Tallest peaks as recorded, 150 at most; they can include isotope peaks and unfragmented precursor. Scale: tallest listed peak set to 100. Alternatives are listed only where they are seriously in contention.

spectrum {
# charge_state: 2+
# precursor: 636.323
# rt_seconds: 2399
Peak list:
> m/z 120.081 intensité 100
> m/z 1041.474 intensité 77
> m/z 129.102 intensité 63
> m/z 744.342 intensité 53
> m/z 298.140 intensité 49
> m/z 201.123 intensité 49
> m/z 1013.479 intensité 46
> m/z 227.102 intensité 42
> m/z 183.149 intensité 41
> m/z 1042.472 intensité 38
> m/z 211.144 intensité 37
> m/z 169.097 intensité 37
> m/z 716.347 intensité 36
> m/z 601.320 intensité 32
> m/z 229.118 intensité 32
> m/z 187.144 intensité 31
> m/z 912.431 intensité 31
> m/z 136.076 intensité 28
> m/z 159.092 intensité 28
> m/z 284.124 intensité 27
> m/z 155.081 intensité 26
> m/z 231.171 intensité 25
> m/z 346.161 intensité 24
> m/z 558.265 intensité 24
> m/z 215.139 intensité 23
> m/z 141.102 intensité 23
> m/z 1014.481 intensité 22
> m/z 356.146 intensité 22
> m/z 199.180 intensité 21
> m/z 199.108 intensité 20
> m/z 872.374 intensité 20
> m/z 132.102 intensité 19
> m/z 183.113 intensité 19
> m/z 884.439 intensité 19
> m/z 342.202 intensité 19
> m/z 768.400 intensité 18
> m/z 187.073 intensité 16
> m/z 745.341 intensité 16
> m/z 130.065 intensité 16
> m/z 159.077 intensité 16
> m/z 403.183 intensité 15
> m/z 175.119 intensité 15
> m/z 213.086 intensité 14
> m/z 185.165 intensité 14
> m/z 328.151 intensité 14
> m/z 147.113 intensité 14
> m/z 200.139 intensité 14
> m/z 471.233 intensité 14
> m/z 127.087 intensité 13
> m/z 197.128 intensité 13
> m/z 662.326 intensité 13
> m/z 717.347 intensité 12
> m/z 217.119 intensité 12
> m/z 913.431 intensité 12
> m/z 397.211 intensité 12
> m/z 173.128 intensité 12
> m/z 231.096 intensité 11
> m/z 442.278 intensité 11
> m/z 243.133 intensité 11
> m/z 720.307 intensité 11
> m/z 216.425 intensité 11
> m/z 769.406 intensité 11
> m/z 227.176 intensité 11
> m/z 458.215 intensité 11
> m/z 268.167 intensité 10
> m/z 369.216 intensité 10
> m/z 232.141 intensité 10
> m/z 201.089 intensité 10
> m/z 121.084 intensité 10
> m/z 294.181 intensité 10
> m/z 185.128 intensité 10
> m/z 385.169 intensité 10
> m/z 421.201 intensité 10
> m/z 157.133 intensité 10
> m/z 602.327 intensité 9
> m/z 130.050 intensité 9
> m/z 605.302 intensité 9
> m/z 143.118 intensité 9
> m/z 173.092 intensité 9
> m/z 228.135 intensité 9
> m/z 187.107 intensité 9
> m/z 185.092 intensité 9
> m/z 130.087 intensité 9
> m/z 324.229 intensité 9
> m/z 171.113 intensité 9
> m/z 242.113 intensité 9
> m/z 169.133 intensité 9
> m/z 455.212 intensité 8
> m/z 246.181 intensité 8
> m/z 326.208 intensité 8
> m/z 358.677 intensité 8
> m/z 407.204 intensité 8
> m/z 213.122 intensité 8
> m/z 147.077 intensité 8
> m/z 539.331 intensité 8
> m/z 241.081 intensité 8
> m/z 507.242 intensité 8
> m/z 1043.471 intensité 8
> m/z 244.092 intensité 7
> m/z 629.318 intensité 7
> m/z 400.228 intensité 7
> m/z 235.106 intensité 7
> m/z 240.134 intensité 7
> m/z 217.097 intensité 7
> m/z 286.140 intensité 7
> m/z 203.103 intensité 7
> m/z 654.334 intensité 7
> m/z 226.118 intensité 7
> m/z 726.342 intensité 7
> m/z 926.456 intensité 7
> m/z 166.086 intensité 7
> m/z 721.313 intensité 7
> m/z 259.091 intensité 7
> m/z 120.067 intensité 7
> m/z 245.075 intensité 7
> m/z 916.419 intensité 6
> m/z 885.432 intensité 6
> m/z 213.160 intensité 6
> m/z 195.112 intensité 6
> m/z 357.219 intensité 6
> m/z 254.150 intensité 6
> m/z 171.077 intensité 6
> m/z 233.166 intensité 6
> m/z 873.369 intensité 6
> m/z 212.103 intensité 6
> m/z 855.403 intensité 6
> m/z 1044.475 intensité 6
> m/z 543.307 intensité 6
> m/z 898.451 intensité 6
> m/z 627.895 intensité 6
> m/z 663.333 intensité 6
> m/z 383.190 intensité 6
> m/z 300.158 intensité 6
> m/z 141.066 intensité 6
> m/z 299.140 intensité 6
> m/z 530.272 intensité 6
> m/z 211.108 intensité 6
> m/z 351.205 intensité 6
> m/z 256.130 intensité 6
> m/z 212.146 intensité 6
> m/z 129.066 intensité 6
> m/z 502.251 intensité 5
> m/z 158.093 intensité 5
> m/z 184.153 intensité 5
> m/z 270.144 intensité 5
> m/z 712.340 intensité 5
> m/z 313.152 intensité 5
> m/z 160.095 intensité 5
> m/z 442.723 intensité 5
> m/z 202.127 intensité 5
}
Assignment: DAQRSWPAEVL
How sure: secure
Chemical formula: C56H86N16O18
Theoretical neutral mass: 1270.6306 Da
Cleavages seen: 8 of 10
Order not shown by the fragments: D1-A2, Q3-R4
What each peak is: 132.102 y_1, 159.077 a_2, 159.092 imm W, 160.095 imm W isotope, 187.073 b_2, 213.160 y_2-H2O, 231.171 y_2, 342.202 y_3-H2O, 421.201 b_7 2+, 471.233 b_4, 558.265 b_5, 716.347 a_6, 717.347 a_6 isotope, 744.342 b_6, 745.341 b_6 isotope, 884.439 a_8, 912.431 b_8, 913.431 b_8 isotope, 1013.479 a_9, 1014.481 a_9 isotope, 1041.474 b_9, 1042.472 b_9 isotope, 1043.471 b_9 2nd isotope, 1044.475 b_9 3rd isotope

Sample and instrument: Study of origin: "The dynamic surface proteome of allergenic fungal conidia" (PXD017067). Sample conditions: organism: Alternaria alternata; material: resting conidia. The peptides come from proteins digested with trypsin. Spectra were acquired on Q Exactive.